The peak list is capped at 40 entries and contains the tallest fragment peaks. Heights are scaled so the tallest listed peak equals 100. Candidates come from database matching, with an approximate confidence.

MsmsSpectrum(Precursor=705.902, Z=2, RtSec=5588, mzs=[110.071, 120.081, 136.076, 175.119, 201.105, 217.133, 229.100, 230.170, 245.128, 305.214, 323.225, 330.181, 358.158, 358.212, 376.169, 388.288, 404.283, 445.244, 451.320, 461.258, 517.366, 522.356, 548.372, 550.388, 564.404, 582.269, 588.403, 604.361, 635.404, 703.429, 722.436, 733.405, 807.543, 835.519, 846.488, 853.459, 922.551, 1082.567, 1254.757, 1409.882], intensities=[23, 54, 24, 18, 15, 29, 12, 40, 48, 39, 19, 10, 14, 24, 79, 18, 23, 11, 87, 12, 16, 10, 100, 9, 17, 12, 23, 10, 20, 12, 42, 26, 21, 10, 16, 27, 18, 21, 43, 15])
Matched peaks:
451.320,y1
548.372,y2
635.404,y3
722.436,y4
835.519,y5
922.551,y6
229.100,b2
376.169,b3
358.158,b3-H2O
201.105,a2
217.133,PF-CO internal
245.128,PF internal
358.212,PFL internal
445.244,PFLS internal
120.081,imm F
305.214,cleaved tag
Leading candidate: MPFLSISSPK[TMTpro]
Match confidence: 0.99
Modified residues: a TMTpro tag on K10
Monoisotopic mass: 1409.7913 Da
Protein match: AHNAK nucleoprotein (Ahnak, E9Q616)
Protein positions: 3133-3142
Residues whose order the peaks leave open: M1-P2

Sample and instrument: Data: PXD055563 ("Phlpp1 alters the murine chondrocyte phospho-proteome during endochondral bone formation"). Origin (species): Mus musculus. Experimental condition: material: chondrocytes; extract: total protein (unenriched); fraction: 05. Proteins were digested with trypsin. Data were collected on Orbitrap Fusion Lumos.